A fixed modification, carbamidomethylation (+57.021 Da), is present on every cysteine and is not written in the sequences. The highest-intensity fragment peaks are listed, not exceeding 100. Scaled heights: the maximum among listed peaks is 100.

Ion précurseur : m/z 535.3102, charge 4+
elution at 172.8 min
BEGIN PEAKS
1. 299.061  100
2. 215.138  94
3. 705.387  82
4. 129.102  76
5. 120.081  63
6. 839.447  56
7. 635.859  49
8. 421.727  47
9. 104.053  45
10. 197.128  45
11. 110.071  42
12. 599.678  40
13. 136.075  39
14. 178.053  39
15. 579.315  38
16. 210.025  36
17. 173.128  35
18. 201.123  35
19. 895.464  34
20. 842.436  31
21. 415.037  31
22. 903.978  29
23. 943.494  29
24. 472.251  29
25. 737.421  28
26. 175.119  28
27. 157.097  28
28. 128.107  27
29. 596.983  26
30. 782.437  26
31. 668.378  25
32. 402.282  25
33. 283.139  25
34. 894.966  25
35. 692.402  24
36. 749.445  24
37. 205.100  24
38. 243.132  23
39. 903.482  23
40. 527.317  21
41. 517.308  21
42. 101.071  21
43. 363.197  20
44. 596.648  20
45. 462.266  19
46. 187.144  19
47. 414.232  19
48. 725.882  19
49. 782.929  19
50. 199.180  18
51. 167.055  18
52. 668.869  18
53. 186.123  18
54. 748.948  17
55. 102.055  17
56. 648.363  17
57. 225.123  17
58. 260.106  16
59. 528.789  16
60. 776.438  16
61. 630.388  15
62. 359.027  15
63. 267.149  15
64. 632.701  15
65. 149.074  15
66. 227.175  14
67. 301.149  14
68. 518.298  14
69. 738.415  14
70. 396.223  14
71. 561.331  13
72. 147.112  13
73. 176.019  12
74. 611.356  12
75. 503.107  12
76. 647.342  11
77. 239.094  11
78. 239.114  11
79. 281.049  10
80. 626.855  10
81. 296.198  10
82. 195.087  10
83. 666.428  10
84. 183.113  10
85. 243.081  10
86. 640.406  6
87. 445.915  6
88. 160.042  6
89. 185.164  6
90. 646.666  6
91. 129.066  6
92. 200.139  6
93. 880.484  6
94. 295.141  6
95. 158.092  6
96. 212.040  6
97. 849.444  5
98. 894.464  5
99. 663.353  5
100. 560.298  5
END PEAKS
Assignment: ELVDGKLILTLTHGSVVSTR
Estimated confidence: 99%
Mods: none; Formula: C94H164N26O30; Error: +0.5 ppm; Matched intensity: 35%; From protein: Fatty acid-binding protein, heart (Fabp3, P11404); Protein positions: 108-127; Protein's organism: Mus musculus; Residues whose order the peaks leave open: E1-L2, D4-K6, S18-T19
Fragment ions: a2 = 215.138, y7 = 705.387, y12++ = 635.859, y8++ = 421.727, H immonium = 110.071, y17+++ = 599.678, y11++ = 579.315, y8 = 842.436, y9 = 943.494, y9++ = 472.251, b7-H2O = 737.421, y1 = 175.119, y13++ = 692.402, y14++ isotope = 749.445, b2 = 243.132, y3 = 363.197, y4 = 462.266, DGKL internal = 414.232, y14++ = 748.948, a1 = 102.055, y6 = 648.363, b2-H2O = 225.123, y10++ = 528.789, y18+++ = 632.701, DGK internal = 301.149, y5 = 561.331, y12-H2O++ = 626.855, y1-NH3 = 158.092

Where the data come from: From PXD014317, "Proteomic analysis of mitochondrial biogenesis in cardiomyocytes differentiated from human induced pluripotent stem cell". Organisms in this study: Homo sapiens and Mus musculus. The sample: material: heart; time: adult (90 days); extract: mitochondria-enriched protein extract. The peptides result from digestion with trypsin. The spectra were recorded on Q Exactive.